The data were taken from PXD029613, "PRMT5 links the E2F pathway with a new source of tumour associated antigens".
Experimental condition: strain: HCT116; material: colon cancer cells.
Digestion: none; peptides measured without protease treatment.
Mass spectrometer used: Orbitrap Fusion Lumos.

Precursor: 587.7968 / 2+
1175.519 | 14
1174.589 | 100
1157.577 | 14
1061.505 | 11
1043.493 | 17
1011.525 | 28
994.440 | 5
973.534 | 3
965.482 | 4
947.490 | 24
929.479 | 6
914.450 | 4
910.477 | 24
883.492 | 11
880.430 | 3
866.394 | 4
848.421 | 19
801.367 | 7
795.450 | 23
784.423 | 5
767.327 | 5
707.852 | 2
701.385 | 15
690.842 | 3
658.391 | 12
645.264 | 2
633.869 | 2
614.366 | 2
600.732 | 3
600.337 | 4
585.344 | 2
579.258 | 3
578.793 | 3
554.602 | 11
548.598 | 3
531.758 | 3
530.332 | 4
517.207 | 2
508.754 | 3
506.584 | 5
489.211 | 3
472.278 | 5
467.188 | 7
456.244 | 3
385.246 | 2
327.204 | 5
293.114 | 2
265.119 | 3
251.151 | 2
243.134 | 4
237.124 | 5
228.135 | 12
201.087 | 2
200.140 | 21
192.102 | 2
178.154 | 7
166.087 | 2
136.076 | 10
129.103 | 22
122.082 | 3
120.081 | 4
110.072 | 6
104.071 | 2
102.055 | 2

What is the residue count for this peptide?
Peptide length = 9 residues.

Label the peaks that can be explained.
530.332: y4, 658.391: y5, 795.450: y6, 910.477: y7, 1011.525: y8, 265.119: b2, 517.207: b4, 645.264: b5, 801.367: b6, 914.450: b7, 1043.493: b8, 243.134: y2-H2O, 237.124: a2, 489.211: a4, 578.793: parent-H2O 2+, 1174.589: parent, 102.055: imm E, 110.072: imm H, 136.076: imm Y

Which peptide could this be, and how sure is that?
YTDHQRLEL
How sure: confident, 99%
Competing matches: none

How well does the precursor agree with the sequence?
We calculate m/z 587.7962, so the error is +1.0 ppm.

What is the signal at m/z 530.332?
Peak m/z 530.332 -> y4: the last 4 residues (RLEL), charge 1+.